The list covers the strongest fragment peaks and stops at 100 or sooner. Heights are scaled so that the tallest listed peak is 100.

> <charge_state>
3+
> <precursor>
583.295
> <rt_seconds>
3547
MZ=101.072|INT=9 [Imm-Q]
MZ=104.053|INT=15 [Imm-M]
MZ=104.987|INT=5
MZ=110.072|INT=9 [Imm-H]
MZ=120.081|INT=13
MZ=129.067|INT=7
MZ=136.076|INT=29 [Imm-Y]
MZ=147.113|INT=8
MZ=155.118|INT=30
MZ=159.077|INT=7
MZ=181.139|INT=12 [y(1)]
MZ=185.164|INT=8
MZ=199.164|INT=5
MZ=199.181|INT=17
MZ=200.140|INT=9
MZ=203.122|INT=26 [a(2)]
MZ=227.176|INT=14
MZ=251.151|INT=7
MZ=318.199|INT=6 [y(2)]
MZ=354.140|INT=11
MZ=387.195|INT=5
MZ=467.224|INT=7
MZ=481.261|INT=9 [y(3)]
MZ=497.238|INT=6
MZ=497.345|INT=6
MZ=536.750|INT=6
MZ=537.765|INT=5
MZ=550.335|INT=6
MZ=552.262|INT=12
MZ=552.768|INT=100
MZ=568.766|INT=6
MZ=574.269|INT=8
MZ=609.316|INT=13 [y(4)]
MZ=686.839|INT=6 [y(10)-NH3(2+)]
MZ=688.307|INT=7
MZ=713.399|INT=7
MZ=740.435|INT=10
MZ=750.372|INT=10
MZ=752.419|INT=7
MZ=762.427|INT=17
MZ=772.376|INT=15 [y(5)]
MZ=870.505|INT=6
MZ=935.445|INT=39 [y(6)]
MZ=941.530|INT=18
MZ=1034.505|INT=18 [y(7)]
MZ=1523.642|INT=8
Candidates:
1) VMQQNLVYYQYHR[Label:13C(6)] [99%]
Intensity explained: 34%
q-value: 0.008
Taxon: Homo sapiens
Observed mass: 1746.863 Da

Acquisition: The biological material was derived from Homo sapiens. Recorded for this sample: strain: SNU-1; material: cells; health: stomach cancer; fraction: fraction 7. Protease for the digest: trypsin. Mass spectrometer Q Exactive, fragmentation HCD.